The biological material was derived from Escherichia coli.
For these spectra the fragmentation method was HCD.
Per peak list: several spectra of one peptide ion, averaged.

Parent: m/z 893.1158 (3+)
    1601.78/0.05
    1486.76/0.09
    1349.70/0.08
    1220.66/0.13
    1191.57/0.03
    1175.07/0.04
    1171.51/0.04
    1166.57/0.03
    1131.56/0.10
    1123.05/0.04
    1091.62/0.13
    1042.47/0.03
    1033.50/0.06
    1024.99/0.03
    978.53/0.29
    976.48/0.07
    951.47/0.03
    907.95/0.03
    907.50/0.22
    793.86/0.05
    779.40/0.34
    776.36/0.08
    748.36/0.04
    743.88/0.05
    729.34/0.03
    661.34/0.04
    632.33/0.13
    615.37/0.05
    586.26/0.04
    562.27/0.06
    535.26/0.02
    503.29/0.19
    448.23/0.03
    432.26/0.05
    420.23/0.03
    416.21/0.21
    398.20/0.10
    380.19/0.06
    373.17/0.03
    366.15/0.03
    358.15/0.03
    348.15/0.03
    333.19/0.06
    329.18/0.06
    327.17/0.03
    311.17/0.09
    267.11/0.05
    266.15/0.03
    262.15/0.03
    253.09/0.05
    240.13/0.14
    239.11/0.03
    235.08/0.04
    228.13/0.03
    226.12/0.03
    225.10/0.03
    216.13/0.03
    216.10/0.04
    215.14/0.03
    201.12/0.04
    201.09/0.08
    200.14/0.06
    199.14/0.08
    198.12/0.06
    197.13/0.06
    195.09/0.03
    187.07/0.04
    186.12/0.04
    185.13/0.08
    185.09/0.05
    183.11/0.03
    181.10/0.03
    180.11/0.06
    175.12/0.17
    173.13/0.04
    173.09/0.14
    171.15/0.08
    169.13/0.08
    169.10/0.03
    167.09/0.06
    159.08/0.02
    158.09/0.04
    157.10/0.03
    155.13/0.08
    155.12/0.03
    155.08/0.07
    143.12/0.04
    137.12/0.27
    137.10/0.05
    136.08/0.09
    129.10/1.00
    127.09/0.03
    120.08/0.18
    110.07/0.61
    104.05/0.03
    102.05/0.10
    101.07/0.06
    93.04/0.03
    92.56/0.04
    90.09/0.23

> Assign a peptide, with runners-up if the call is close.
{"AEKSPVNHNVDHEEIAKFEAVASR": "very strong, 99%"}

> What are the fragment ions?
immonium H at 110.07, y7 at 779.40, y9 at 978.53, y8 at 907.50, b4 at 416.21, y5 at 503.29, immonium F at 120.08, y1 at 175.12, a2 at 173.09, y6 at 632.33, y10 at 1091.62, y11 at 1220.66, y20²⁺ at 1131.56, b4-H2O at 398.20, immonium E at 102.05, y13 at 1486.76, b3-H2O at 311.17, internal-PV-CO at 169.13, internal-IA at 185.13, y12 at 1349.70, b2 at 201.09, y17²⁺ at 976.48, internal-PV at 197.13, internal-PVNHN at 562.27, y3 at 333.19, y18²⁺ at 1033.50, internal-KS-H2O at 198.12, b3 at 329.18, internal-AK at 200.14, y13²⁺ at 743.88, internal-HE at 267.11, y4 at 432.26, y14 at 1601.78, b14²⁺ at 793.86, internal-SP at 185.09, internal-DH at 253.09, y1-NH3 at 158.09, y20-NH3²⁺ at 1123.05, y21²⁺ at 1175.07, internal-PVNHNV at 661.34, internal-FEA at 348.15, internal-DH-CO at 225.10, y21-NH3²⁺ at 1166.57, internal-KS at 216.13, internal-SP-CO at 157.10, b11 at 1191.57, y16²⁺ at 907.95, internal-PVNH at 448.23, b13²⁺ at 729.34, y2 at 262.15, internal-HE-CO at 239.11, y18-NH3²⁺ at 1024.99, internal-NHN at 366.15, internal-AS at 159.08

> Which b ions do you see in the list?
b2, b3, b4, b11, b13 and b14.